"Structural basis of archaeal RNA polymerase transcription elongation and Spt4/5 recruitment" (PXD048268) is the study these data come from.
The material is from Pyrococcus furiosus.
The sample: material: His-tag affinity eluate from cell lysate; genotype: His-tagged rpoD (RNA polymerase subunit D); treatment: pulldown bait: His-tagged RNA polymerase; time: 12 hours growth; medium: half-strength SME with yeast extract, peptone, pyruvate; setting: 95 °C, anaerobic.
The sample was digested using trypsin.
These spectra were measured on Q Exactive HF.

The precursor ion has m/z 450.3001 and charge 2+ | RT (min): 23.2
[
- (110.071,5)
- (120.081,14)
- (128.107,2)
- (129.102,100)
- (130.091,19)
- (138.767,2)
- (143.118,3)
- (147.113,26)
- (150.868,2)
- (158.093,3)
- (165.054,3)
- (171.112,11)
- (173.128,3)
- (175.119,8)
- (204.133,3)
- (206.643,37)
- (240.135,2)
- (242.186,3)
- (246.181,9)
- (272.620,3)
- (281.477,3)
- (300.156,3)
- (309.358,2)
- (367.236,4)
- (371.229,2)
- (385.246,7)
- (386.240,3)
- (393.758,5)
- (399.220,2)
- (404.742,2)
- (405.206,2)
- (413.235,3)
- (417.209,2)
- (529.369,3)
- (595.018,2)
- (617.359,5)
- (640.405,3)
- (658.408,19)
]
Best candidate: LKELGIVK (prob. 0.80); KLEVLGIK (prob. 0.15)
Neutral mass: 898.586 Da
Peak assignments (first sequence): 129.102 y1-H2O, 147.113 y1, 242.186 b2, 246.181 y2, 300.156 ELG internal, 371.229 b3, 385.246 y7-NH3²⁺, 393.758 y7²⁺, 529.369 y5, 640.405 y6-H2O, 658.408 y6